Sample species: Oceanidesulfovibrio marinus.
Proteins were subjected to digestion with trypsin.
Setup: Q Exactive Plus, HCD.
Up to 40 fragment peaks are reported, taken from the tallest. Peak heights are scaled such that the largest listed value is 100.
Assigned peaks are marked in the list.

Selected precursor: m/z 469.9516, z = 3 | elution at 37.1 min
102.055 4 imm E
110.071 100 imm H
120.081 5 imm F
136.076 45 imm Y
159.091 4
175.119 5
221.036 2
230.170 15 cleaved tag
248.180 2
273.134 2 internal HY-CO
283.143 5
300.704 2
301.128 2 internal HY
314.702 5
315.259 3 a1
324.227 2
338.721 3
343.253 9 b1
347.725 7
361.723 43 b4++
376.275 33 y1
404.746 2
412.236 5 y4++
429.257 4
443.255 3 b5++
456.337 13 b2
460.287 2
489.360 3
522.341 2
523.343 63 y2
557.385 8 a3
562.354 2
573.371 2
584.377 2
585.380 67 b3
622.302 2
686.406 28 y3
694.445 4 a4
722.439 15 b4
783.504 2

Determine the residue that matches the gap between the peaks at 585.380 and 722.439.
Observed difference: 137.059. Matching residue: histidine (H). Residue mass: 137.059.

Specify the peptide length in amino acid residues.
7 amino acid residues.

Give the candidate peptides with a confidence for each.
[TMT6plex]-LLEHYFK[TMT6plex] (prob. 0.99)

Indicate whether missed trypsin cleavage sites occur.
No missed sites.

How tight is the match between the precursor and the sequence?
The error is +0.1 ppm, given a calculated m/z of 469.9515.

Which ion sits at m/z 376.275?
The signal at m/z 376.275 corresponds to y1, namely the last residue (K), charge 1+.

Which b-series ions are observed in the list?
b1, b2, b3, b4 and b5.